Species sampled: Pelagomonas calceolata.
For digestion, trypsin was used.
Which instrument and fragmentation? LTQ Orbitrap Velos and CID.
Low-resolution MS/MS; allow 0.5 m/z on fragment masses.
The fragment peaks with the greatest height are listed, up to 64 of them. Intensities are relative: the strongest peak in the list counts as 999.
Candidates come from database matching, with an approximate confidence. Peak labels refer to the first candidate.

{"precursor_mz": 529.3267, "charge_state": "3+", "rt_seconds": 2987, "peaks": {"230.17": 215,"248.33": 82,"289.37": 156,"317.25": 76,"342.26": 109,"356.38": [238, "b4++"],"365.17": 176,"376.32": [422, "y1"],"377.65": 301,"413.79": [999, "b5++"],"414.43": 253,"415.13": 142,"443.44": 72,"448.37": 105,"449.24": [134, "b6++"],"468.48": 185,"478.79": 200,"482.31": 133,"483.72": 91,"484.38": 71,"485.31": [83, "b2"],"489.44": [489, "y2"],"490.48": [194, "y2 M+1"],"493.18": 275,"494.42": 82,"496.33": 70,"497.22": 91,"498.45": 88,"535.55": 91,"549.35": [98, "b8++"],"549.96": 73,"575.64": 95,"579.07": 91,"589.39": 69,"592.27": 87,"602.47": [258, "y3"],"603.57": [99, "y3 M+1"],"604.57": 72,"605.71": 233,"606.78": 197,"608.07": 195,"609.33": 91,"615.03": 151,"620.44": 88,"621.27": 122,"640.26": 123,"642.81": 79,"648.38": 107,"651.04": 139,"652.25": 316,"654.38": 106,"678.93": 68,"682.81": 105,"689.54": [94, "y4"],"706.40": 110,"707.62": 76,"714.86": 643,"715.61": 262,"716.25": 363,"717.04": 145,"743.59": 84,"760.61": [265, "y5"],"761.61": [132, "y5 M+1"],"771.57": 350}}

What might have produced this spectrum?
[+229.1629]-VRPEDASLLK[+229.1629] - firm, 99%

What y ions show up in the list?
y1, y2, y3, y4 and y5.

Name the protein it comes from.
cysteine--tRNA ligase (PCAL00307_LOCUS13996, A0A7S4E920), residues 387 to 396 (other genes whose proteins hold it: 1).

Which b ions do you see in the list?
b2, b4, b5, b6 and b8.